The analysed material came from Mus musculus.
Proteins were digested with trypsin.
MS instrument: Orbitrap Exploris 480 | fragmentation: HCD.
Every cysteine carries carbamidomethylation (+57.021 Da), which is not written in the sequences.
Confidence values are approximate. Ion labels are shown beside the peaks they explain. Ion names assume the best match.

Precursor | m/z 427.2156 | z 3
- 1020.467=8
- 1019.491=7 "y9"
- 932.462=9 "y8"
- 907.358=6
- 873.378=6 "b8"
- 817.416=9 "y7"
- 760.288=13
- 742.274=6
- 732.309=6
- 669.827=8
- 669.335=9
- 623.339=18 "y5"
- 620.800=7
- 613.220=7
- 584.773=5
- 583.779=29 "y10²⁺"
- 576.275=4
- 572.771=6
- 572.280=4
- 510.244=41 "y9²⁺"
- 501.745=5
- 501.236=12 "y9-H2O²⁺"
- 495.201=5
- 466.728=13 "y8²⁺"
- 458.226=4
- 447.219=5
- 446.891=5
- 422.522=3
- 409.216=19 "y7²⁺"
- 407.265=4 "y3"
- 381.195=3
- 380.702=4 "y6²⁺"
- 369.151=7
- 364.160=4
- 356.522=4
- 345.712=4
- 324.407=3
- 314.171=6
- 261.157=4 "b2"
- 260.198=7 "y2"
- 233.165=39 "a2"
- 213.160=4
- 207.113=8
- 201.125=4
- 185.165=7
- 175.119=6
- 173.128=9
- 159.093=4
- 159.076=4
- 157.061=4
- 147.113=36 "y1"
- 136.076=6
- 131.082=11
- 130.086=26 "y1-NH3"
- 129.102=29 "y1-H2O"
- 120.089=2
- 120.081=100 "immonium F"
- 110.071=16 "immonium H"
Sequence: LFSDGHSEFLK
Conf.: 99%
Elemental formula: C59H86N14O18; Mass error: +0.4 ppm; Bonds covered: 9 of 10; Specificity: one end was not made by the enzyme; Stretches of unproven order: S7-E8